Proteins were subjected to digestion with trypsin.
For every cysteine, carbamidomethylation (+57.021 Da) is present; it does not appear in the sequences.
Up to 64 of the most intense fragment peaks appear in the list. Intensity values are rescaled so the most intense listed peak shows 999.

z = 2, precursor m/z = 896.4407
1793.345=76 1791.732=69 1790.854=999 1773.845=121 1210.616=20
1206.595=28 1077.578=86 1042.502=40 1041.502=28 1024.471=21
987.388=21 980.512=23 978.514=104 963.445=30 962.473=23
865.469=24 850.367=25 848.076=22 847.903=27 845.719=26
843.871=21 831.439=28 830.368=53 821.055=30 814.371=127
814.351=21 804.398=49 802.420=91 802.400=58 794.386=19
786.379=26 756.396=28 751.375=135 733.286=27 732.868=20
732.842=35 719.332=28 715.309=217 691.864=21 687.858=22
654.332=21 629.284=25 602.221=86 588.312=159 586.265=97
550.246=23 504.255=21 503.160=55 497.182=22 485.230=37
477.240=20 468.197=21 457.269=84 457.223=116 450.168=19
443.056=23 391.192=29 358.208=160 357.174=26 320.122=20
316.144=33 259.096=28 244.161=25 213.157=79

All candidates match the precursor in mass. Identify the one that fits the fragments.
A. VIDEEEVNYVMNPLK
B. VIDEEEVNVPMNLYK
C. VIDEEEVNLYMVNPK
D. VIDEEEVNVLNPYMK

C, i.e. VIDEEEVNLYMVNPK. Number of matched b and y ions: 9 for A, 9 for B, 15 for C and 9 for D.

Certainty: confident
Ions assigned: 244.161 [y2]; 358.208 [y3]; 457.269 [y4]; 588.312 [y5]; 751.375 [y6]; 978.514 [y8]; 1077.578 [y9]; 1206.595 [y10]; 732.868 [y12++]; 213.157 [b2]; 457.223 [b4]; 586.265 [b5]; 715.309 [b6]; 814.371 [b7]; 1041.502 [b9]; 1024.471 [b9-NH3]; 786.379 [a7]; 391.192 [int NLY]; 503.160 [int DEEE]